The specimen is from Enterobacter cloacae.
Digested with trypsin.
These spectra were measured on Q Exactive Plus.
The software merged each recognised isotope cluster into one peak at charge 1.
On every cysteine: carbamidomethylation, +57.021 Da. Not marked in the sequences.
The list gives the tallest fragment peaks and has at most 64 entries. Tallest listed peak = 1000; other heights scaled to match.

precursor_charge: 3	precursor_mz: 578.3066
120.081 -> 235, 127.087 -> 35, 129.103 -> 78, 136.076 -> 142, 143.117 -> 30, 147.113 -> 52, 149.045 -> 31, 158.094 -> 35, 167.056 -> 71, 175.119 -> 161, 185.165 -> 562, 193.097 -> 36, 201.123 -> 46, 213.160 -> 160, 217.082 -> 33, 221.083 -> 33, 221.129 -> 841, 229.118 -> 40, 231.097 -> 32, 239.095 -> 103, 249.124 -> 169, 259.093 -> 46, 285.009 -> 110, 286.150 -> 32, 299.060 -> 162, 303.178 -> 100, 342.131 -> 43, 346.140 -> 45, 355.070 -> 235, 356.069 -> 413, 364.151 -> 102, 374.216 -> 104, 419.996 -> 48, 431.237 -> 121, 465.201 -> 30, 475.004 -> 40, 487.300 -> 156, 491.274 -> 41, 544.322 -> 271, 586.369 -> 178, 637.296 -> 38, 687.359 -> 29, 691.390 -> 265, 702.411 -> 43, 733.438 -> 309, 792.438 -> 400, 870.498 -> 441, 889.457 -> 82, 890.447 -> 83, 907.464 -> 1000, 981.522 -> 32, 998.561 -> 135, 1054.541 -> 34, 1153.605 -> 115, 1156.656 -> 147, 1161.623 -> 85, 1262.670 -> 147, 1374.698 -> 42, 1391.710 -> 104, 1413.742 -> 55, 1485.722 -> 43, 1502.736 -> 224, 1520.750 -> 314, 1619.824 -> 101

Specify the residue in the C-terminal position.
Arginine, written R.

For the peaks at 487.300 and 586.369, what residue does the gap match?
Difference 99.069, in line with valine (V) (residue mass 99.068).

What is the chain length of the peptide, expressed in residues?
15 residues in total.

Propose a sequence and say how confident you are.
LVEETYQHFVLAGAR
Confidence: 99%

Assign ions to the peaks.
120.081 immonium F | 136.076 immonium Y | 158.094 y1-NH3 | 175.119 y1 | 185.165 a2 | 201.123 internal-VE-CO | 213.160 b2 | 229.118 internal-VE | 231.097 internal-ET | 259.093 internal-EE | 286.150 y3-NH3 | 303.178 y3 | 374.216 y4 | 487.300 y5 | 491.274 y9-NH3^2 | 586.369 y6 | 687.359 y12-H2O^2 | 733.438 y7 | 870.498 y8 | 981.522 y9-NH3 | 998.561 y9 | 1161.623 y10 | 1262.670 y11 | 1391.710 y12 | 1502.736 y13-H2O | 1520.750 y13 | 1619.824 y14

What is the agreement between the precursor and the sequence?
We calculate m/z 578.3054, so the error is +2.0 ppm.